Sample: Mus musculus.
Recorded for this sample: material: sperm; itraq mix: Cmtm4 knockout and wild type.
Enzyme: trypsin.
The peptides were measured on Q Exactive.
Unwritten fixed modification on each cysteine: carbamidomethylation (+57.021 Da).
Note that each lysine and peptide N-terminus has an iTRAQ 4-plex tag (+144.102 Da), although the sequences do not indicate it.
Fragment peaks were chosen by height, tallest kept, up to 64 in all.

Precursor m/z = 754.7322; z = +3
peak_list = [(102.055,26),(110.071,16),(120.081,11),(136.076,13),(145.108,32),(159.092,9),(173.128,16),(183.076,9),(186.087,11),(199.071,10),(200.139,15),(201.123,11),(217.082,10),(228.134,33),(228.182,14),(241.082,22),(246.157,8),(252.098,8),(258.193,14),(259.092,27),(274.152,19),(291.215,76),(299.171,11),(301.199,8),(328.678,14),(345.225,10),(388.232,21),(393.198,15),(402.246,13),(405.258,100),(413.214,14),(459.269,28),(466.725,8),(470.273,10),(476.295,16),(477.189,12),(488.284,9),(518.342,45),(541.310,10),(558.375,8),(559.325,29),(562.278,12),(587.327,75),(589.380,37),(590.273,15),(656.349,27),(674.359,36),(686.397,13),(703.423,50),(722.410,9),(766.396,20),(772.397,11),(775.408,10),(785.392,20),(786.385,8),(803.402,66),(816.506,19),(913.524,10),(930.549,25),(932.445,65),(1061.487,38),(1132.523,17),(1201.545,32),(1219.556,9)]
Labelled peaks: 102.06 = Imm-E | 145.11 = tag ion | 173.13 = internal-SI-CO | 186.09 = internal-GQ | 199.07 = internal-SE-H2O | 200.14 = internal-IN-CO | 201.12 = internal-SI | 217.08 = internal-SE | 228.13 = internal-IN | 241.08 = internal-EE-H2O | 258.19 = b1+ | 259.09 = internal-EE | 291.22 = y1+ | 299.17 = internal-LNA | 345.23 = b2+ | 388.23 = y2-NH3+ | 402.25 = b3+ | 405.26 = y2+ | 413.21 = internal-NLNA | 459.27 = b4+ | 518.34 = y3+ | 587.33 = b5+ | 589.38 = y4+ | 656.35 = b6-H2O+ | 674.36 = b6+ | 686.40 = y5-NH3+ | 703.42 = y5+ | 775.41 = a7+ | 785.39 = b7-H2O+ | 803.40 = b7+ | 816.51 = y6+ | 913.52 = y7-NH3+ | 930.55 = y7+ | 932.45 = b8+ | 1061.49 = b9+ | 1132.52 = b10+ | 1201.55 = b11-H2O+ | 1219.56 = b11+
Interpretation: LSGGQSEEEASINLNAINK (0.99)
Mods: only the fixed ones; Matched intensity: 77%; Bond coverage: 18 of 18; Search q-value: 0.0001; Termini: one end was not made by the enzyme